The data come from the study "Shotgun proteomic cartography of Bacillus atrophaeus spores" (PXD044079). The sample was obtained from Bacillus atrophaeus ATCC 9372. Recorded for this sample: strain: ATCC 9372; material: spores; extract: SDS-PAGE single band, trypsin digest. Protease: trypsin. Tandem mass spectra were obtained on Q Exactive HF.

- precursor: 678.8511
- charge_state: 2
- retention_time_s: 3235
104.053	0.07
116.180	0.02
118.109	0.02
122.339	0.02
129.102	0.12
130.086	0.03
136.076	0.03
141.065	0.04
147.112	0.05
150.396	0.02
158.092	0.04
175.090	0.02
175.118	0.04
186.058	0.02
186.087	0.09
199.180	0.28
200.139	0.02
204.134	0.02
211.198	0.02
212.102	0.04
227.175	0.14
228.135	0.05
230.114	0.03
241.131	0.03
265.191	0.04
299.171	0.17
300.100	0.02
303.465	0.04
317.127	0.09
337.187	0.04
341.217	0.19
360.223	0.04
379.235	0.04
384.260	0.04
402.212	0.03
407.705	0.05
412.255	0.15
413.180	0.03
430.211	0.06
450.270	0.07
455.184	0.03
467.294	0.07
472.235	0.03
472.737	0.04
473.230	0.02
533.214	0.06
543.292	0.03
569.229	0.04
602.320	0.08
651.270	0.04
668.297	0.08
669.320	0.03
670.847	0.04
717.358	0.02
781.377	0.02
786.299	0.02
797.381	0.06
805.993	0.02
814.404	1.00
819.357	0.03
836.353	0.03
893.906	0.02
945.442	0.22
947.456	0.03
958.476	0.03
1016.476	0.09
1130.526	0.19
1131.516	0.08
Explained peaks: 147.112 -> y(1), 360.223 -> y(3), 602.320 -> y(5), 717.358 -> y(6), 814.404 -> y(7), 407.705 -> y(7)++, 945.442 -> y(8), 473.230 -> y(8)++, 1016.476 -> y(9), 1130.526 -> y(10), 227.175 -> b(2), 341.217 -> b(3), 412.255 -> b(4), 543.292 -> b(5), 129.102 -> y(1)-H2O, 130.086 -> y(1)-NH3, 797.381 -> y(7)-NH3, 199.180 -> a(2), 384.260 -> a(4), 158.092 -> int(NA-CO), 186.087 -> int(NA), 200.139 -> int(LN-CO), 228.135 -> int(LN), 299.171 -> int(LNA), 317.127 -> int(NAM), 430.211 -> int(LNAM), 455.184 -> int(PDNQ), 569.229 -> int(PDNQN), 668.297 -> int(PDNQNV), 104.053 -> imm(M)
Best match: ILNAMPDNQNVK
Reliability: 99%
Other candidates: n/a
Modified residues: none
Calculated monoisotopic mass: 1355.6867 Da
Precursor error: +0.7 ppm
Intensity explained: 73%
Bonds covered: 8 of 11
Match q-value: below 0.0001
Protein: Chaperone protein HtpG (htpG, A0ABN3ZK14)
Order not fixed by the main ion series: N8-Q9, N10-V11